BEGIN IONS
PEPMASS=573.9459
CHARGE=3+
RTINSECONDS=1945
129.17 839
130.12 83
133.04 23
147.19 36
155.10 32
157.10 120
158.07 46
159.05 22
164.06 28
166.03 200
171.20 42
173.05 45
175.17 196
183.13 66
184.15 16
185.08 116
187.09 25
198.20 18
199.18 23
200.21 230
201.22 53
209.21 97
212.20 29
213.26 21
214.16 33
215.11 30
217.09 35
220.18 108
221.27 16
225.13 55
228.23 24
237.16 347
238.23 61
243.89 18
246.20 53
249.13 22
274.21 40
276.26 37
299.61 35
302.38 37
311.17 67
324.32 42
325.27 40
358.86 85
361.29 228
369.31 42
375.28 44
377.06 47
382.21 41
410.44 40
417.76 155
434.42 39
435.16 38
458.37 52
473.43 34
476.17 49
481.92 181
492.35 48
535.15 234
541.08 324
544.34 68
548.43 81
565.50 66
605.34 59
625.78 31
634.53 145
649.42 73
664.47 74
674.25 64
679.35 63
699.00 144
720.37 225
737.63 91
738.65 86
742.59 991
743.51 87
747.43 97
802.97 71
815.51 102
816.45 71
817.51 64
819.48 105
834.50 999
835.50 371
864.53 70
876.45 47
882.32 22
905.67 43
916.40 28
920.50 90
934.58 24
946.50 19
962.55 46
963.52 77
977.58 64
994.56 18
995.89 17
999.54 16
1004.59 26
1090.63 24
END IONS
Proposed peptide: VHSEC[Carbamidomethyl]LTGDVFGSRR (0.99)
Modified residues: carbamidomethylation on C5 | Mass error: +0.0 ppm | Intensity explained: 28% | Source protein: Riboflavin biosynthesis protein RibBA (ribAB, I7GAE8) | Location: 260-274 | Precursor neutral mass: 1718.816 Da | Order taken from the database: V1-H2, C5-L6, T7-D9, V10-R14
Explained peaks: y1-H2O+ at 157.10, y1+ at 175.17, a2+ at 209.21, b2+ at 237.16, b3+ at 324.32, y6++ at 361.29, y14+++ or b10-H2O++ at 541.08, y11++ at 634.53, y12++ at 699.00, y13++ at 742.59, y7-NH3+ at 819.48, y9+ at 994.56, b9+ at 999.54

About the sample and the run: The biological source of the sample is Mycolicibacterium smegmatis. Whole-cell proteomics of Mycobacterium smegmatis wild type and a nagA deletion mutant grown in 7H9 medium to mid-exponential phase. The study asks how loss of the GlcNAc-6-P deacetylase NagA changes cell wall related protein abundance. Proteins were digested with trypsin. The peptides were measured on Orbitrap Fusion. Fragment masses are of low resolution, good to about 0.5 m/z.